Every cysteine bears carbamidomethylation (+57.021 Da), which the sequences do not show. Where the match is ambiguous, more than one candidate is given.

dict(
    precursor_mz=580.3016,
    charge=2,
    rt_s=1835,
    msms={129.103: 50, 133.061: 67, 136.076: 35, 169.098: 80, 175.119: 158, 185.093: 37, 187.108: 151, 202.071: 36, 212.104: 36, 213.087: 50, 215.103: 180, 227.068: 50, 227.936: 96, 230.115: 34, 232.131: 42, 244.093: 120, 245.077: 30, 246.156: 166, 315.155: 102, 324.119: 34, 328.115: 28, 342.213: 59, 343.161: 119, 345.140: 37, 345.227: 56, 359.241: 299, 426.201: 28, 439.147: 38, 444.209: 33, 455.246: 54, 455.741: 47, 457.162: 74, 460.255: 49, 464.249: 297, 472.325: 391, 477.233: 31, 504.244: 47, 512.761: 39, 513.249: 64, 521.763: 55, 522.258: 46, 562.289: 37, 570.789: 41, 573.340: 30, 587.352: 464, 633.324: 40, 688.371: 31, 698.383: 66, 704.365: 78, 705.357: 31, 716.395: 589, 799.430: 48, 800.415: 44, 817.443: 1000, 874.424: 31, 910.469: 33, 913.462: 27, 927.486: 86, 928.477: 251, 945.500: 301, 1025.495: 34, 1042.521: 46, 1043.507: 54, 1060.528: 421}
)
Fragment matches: y1+ +R (175.12); y2+ +A (246.16); y3+ +L (359.24); y4+ +I (472.33); y5+ +D (587.35); y6+ +E (716.40); y7+ +T (817.44); y8+ +Q (945.50); y9+ +D (1060.53); b2+ +VD (215.10); b3+ +Q (343.16); b4+ +T (444.21); y3-NH3+ (342.21); y6-H2O+ (698.38); y7-H2O+ (799.43); y7-NH3+ (800.42); y8-H2O+ (927.49); y8-NH3+ (928.48); y8-H2O++ (464.25); y9-H2O+ (1042.52); y9-NH3+ (1043.51); y9-H2O++ (521.76); y9-NH3++ (522.26); b4-H2O+ (426.20); a2+ (187.11); int(QT-H2O) (212.10); int(ED-H2O) (227.07); int(QT) (230.12); int(DQ) (244.09); int(ED) (245.08); int(DQT) (345.14)
Candidate sequences: {"VDQTEDILAR": "99%"}
Modifications: none
Monoisotopic mass: 1158.5881 Da
Error: +0.5 ppm
Bonds covered: 9 of 9

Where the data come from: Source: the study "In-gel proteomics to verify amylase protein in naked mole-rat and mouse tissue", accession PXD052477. The study's record names Mus musculus and Heterocephalus glaber. Protein cleavage by trypsin. The measurements used Orbitrap Exploris 480 as the mass spectrometer and HCD for fragmentation.